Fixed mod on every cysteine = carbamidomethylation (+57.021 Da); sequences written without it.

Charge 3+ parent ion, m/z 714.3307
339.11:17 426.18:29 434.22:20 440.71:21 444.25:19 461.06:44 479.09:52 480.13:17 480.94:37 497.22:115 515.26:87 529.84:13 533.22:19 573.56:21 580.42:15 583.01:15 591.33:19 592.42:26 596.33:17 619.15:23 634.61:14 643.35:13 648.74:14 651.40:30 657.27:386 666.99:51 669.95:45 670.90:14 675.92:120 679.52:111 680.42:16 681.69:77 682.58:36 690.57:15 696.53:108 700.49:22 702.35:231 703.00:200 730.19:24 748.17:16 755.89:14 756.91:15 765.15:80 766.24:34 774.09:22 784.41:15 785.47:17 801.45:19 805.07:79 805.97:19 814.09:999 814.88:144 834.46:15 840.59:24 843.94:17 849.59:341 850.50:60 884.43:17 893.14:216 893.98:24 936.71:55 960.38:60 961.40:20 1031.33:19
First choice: DGPSSAPATPTKAPYS[+79.9663]PTTSK
Assignment confidence: fairly high, 90%
Other possibilities: DGPSSAPATPTKAPY[+79.9663]SPTTSK - very low, 5%
Mass error: -1.1 ppm; Explained intensity: 53%; Bond coverage: 7 of 20; Protein match: Deubiquitinating protein VCPIP1 (Vcpip1, Q8CDG3); Protein's organism: Mus musculus; Precursor neutral mass: 2139.970 Da; Residues whose order the peaks leave open: D1-G2, P3-S4, P7-A8, P10-A13, P14-K21
Peak assignments for the leading candidate: 960.38 y8, 679.52 y12++, 730.19 y13++, 814.09 y15++, 849.59 y16++, 893.14 y17++, 657.27 y19+++, 515.26 b6, 426.18 b5-H2O, 497.22 b6-H2O, 961.40 y8 M+1

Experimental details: The sample originates from Mus musculus. Sample conditions: run type: fraction series; material: testis; extract: phosphopeptides, SCX-IMAC enrichment; fraction: 7. enzyme=trypsin. Fragmentation: CID; instrument: LTQ Orbitrap. Fragment masses are of low resolution, good to about 0.5 m/z.